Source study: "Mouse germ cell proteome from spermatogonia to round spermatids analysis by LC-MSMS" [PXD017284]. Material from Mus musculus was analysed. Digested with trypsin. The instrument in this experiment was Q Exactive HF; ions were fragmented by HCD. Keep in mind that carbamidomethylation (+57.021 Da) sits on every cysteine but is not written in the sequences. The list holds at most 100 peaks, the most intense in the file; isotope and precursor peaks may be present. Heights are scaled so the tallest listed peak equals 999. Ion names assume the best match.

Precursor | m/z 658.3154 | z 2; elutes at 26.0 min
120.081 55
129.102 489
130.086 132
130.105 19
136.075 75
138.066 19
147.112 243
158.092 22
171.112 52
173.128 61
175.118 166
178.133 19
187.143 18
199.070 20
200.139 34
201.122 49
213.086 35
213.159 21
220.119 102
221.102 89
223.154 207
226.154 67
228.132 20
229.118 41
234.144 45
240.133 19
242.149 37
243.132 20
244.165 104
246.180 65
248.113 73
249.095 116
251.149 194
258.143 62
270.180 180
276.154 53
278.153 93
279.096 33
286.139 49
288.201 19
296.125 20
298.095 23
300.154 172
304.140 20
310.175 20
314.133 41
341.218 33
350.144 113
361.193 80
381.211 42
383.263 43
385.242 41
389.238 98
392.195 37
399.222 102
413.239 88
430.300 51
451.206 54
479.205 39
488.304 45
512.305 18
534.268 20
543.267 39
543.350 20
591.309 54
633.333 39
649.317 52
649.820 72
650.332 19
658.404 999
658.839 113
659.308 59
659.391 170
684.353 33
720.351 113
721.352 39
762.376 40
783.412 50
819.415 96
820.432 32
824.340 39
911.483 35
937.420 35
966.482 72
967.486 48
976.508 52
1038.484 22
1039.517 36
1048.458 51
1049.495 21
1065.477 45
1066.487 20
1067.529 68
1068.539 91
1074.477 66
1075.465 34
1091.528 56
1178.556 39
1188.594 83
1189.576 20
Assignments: 147.112 -> y1, 278.153 -> y2, 392.195 -> y3, 824.340 -> y7, 937.420 -> y8, 1065.477 -> y9, 1178.556 -> y10, 251.149 -> b2, 1038.484 -> b9, 129.102 -> y1-18, 130.086 -> y1-17, 296.125 -> y5-17(2+), 1048.458 -> y9-17, 361.193 -> b3-18, 223.154 -> a2, 649.317 -> precursor-18(2+), 130.105 -> y1-18 13C, 649.820 -> precursor-18(2+) 13C, 1066.487 -> y9 13C
ID: HLQLSESENMK
P(correct): 99%
PTMs: none
Theoretical neutral mass: 1314.6238 Da
Explained intensity: 26%
Backbone bonds with an ion: 7 of 10
Species: Mus musculus
Order not shown by the fragments: S5-E8